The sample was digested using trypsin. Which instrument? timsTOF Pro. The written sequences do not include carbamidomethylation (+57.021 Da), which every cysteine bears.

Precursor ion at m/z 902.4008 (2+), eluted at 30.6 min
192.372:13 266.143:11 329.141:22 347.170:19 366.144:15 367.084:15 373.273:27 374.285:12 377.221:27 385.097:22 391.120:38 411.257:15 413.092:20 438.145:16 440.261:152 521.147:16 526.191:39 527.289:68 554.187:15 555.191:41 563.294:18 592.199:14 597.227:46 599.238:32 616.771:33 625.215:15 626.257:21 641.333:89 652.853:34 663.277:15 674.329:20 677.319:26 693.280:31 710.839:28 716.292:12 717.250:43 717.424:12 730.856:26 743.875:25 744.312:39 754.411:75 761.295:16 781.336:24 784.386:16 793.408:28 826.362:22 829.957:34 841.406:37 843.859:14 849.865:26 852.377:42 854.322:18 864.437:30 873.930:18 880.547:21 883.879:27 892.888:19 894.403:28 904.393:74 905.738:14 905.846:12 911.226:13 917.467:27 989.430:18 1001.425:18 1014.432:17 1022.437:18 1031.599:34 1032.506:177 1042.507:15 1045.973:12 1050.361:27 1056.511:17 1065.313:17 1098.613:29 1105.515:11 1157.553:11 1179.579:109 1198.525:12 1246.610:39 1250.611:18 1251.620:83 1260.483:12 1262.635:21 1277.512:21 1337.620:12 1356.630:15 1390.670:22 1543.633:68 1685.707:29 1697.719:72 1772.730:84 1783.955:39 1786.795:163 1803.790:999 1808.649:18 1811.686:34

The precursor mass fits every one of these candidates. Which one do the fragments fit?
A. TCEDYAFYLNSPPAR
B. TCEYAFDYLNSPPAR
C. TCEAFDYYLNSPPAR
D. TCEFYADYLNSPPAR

B, which is TCEYAFDYLNSPPAR.

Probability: 99%
Explained peaks: 1803.79 (p) | 1032.51 (y9) | 440.26 (y4) | 1179.58 (y10) | 641.33 (y6) | 754.41 (y7) | 527.29 (y5) | 597.23 (a5) | 526.19 (a4) | 391.12 (b3) | 1685.71 (y14-NH3) | 917.47 (y8) | 1050.36 (b8) | 1277.51 (b10) | 1250.61 (y11) | 625.22 (b5) | 554.19 (b4) | 1260.48 (b10-NH3)